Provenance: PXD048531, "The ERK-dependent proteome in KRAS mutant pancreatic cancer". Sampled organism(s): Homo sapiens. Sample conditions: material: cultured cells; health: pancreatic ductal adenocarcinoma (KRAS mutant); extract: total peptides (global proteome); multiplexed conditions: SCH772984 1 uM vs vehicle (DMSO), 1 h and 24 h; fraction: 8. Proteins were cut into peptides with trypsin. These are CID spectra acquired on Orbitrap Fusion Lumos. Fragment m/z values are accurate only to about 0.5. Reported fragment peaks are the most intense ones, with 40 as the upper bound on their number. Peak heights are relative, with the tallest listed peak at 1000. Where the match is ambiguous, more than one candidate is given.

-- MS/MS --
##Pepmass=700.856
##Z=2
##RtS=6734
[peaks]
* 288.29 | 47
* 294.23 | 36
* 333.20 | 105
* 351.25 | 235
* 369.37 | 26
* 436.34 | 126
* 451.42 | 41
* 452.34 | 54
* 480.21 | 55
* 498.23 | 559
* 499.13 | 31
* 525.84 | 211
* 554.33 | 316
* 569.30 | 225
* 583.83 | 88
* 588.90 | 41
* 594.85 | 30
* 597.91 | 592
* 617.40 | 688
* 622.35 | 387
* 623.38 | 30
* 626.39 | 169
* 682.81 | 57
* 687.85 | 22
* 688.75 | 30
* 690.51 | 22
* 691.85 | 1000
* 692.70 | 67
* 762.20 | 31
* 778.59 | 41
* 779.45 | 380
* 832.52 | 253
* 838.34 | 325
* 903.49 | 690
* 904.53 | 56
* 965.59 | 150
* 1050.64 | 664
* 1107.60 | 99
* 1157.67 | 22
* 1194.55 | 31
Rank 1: (+304.21)-MWPLAFGSGM - confident
PTMs: a TMTpro tag on the N-terminus | Formula: C59[13C]7H98N12[15N]2O15S2 | Theoretical neutral mass: 1399.6953 Da | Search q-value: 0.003 | From protein: MICOS complex subunit MIC10 (MICOS10, Q5TGZ0) | Residues: 40-49 | Taxon: Homo sapiens | Observed mass: 1399.697 Da | Residues the ladder does not order: P3-L4, G9-M10
What each peak is: 294.23 y3; 351.25 y4; 498.23 y5; 569.30 y6; 779.45 y8; 965.59 y9; 436.34 b1; 622.35 b2; 832.52 b4; 903.49 b5; 1050.64 b6; 1107.60 b7; 1194.55 b8; 333.20 y4-H2O; 480.21 y5-H2O; 691.85 prec-H2O 2+; 499.13 y5 isotope; 623.38 b2 isotope; 904.53 b5 isotope